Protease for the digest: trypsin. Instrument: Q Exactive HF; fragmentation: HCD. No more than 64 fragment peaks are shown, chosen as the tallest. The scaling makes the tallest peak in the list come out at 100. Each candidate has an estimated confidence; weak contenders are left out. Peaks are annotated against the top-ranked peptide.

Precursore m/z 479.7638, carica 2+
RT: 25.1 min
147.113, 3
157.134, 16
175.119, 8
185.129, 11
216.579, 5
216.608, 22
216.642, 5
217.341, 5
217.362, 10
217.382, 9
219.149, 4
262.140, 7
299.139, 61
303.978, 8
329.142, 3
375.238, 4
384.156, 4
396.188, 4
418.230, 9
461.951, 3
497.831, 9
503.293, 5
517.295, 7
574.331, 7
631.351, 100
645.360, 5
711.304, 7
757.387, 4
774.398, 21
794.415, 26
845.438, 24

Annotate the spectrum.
{"y(8)": 845.438, "y(7)": 774.398, "a(2)": 157.134, "b(2)": 185.129, "y(4)": 418.230, "y(5)": 517.295, "y(2)": 262.140, "y(6)": 645.360, "y(1)": 147.113}

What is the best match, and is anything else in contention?
IAEQVGVDK, probability 0.99

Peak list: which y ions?
y1, y2, y4, y5, y6, y7 and y8.

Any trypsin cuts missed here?
No missed sites.

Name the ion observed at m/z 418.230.
Assignment for m/z 418.230: y(4), i.e. the last 4 residues (GVDK), charge 1+.

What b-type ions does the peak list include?
b2.